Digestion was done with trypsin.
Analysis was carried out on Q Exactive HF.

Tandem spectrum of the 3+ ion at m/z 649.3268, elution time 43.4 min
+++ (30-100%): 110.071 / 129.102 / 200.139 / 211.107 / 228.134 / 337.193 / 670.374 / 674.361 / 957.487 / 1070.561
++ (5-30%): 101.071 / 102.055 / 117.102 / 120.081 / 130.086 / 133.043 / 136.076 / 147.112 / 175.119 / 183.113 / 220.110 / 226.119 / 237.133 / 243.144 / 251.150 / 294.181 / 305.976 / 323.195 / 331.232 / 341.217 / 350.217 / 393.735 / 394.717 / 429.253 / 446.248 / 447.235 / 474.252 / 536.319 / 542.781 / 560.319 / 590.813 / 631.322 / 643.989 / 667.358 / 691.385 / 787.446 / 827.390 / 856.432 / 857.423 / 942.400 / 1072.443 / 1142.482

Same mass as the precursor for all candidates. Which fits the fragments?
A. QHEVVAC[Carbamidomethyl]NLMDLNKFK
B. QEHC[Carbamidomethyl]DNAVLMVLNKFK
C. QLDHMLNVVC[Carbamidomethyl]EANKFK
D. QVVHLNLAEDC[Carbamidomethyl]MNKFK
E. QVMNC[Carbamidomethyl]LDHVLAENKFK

The peptide is QVVHLNLAEDC[Carbamidomethyl]MNKFK (D).

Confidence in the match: firm, 99%
Assigned peaks:
* 101.071 = a1
* 102.055 = imm(E)
* 110.071 = imm(H)
* 120.081 = imm(F)
* 129.102 = y1-H2O
* 130.086 = y1-NH3
* 133.043 = imm(C(cam))
* 147.112 = y1
* 200.139 = a2
* 211.107 = b2-NH3
* 228.134 = b2
* 237.133 = VH internal
* 243.144 = NK internal
* 251.150 = HL internal
* 294.181 = y2
* 337.193 = b6-H2O²⁺
* 341.217 = LNL internal
* 350.217 = VHL internal
* 393.735 = b7-H2O²⁺
* 429.253 = b8-H2O²⁺
* 446.248 = b4-H2O
* 447.235 = b4-NH3
* 536.319 = y4
* 560.319 = b5-NH3
* 667.358 = y5
* 674.361 = b6-NH3
* 691.385 = b6
* 787.446 = b7-NH3
* 827.390 = y6
* 942.400 = y7
* 1142.482 = y9